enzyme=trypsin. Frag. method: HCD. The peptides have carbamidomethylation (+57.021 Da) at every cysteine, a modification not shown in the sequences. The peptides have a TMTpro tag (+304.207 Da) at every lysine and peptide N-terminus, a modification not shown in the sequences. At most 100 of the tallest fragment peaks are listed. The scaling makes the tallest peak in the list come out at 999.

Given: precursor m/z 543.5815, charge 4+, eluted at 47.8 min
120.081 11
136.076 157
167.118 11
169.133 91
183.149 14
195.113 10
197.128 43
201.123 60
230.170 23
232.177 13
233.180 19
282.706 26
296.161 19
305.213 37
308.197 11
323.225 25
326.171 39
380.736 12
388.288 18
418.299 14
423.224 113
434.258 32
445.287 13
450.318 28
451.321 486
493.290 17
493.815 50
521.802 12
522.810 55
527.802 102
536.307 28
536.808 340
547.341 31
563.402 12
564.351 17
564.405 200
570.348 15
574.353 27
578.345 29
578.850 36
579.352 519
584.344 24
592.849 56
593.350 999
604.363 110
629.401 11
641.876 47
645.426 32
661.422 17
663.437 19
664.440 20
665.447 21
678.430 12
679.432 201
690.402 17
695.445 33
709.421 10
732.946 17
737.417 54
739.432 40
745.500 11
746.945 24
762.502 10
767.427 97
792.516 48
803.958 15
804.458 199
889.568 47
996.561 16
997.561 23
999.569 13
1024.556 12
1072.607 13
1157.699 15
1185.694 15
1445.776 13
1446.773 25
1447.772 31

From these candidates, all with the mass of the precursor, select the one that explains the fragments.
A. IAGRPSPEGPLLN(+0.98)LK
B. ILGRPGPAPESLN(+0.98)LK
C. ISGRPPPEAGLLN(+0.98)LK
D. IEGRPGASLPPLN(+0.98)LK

D: IEGRPGASLPPLN(+0.98)LK.

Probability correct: 0.99
Assignments: b9++ = 593.350, y1 = 451.321, b8++ = 536.808, y3 = 679.432, y2 = 564.405, b13++ = 804.458, PPLN(+0.98) internal = 423.224, b3 = 604.363, b8-H2O++ = 527.802, SL internal = 201.123, y6++ = 493.815, y4 = 792.516, y5 = 889.568, b10++ = 641.876, PLN(+0.98) internal = 326.171, whole tag = 305.213, b2 = 547.341, PPLN(+0.98)L internal = 536.307, y2++ = 282.706, b9-H2O++ = 584.344, b12++ = 746.945, y3-H2O = 661.422, b11++ = 690.402, b7++ = 493.290, b9 = 1185.694, a9 = 1157.699, b1 = 418.299, b8 = 1072.607, y5++ = 445.287, b4++ = 380.736, PP-CO internal = 167.118, LPP internal = 308.197, PP internal = 195.113